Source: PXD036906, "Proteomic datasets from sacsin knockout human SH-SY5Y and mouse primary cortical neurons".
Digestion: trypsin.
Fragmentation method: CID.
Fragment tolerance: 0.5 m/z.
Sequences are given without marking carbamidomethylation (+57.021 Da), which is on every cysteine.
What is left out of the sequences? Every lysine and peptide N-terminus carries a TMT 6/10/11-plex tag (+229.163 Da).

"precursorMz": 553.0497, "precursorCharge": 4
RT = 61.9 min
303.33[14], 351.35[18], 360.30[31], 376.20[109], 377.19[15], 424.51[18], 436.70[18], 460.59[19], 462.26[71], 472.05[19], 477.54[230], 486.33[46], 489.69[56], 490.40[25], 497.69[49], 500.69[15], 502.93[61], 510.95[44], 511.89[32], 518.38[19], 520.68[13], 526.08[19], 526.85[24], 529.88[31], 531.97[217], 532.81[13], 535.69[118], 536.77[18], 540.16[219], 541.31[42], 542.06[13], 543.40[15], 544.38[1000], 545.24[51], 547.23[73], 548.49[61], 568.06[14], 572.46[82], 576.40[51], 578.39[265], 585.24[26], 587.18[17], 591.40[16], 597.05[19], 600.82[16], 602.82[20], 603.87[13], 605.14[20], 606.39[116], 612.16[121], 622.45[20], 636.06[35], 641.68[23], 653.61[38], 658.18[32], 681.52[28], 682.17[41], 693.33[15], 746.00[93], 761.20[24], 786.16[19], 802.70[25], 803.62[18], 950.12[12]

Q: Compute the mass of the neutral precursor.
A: Subtract 1.00728 from the m/z and multiply the result by 4: 2208.170 Da.

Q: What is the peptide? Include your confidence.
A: TAPFDSRFPNQNQTK (99%)

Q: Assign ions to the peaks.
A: y4^2 = 360.30 | y1 = 376.20 | y1 iso1 = 377.19 | y2 = 477.54 | b7^2 = 502.93 | y7^2 = 529.88 | b8^2 = 576.40 | y9^2 = 681.52 | b11^2 = 746.00

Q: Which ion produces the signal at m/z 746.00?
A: The ion observed at m/z 746.00 is b11^2. It represents the first 11 residues (TAPFDSRFPNQ), charge 2+.

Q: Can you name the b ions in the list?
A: b7, b8 and b11.

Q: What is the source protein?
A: Cytochrome c oxidase subunit 6B1 (Cox6b1, P56391), residues 14 to 28.

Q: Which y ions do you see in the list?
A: y1, y2, y4, y7 and y9.